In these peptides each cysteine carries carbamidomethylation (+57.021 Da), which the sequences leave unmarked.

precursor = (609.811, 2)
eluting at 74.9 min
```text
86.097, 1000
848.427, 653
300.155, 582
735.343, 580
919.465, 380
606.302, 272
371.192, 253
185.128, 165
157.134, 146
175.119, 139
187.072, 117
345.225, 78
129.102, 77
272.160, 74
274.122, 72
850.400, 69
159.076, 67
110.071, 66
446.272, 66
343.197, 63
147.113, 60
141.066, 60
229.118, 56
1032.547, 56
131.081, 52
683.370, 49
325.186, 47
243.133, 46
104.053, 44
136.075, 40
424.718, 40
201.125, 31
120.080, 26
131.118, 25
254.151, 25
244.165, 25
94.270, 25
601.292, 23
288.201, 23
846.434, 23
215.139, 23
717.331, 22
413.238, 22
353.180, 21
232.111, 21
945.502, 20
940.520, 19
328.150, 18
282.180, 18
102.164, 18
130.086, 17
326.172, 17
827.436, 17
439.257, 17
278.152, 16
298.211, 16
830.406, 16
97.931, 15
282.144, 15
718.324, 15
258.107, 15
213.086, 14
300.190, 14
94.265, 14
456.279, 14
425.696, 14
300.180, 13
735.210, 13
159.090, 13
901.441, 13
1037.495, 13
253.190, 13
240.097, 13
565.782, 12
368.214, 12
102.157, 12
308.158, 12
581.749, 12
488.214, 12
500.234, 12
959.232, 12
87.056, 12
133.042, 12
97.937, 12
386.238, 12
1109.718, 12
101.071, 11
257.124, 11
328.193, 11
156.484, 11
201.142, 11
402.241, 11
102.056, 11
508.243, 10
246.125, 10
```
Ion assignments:
175.12 y1 +R
288.20 y2 +L
345.23 y3 +G
446.27 y4 +T
606.30 y5 +C
735.34 y6 +E
848.43 y7 +L
424.72 y7++
919.47 y8 +A
1032.55 y9 +L
187.07 b2 +AD
300.16 b3 +L
371.19 b4 +A
717.33 y6-H2O
718.32 y6-NH3
565.78 y10-NH3++
282.14 b3-H2O
353.18 b4-H2O
159.08 a2
272.16 a3
343.20 a4
601.29 p-NH3++
157.13 int. LA-CO
185.13 int. LA
201.13 int. DL-CO
215.14 int. LE-CO
229.12 int. DL
243.13 int. LE
298.21 int. LAL
413.24 int. DLAL
86.10 imm. L/I
102.06 imm. E
133.04 imm. C(cam)
Likeliest peptide: ADLALECTGLR (prob. 99%)
Elemental formula: C50H87N15O18S | Calculated mass: 1217.6074 Da | Matched intensity: 78% | Cleavages seen: 9 of 10 | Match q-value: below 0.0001 | Species: Nematostella vectensis | Measured neutral mass: 1217.607 Da

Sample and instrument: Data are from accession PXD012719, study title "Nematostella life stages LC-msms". Sample origin: Nematostella vectensis. The proteins had been digested by trypsin. The fragmentation method was HCD, and the measurements were made on Q Exactive.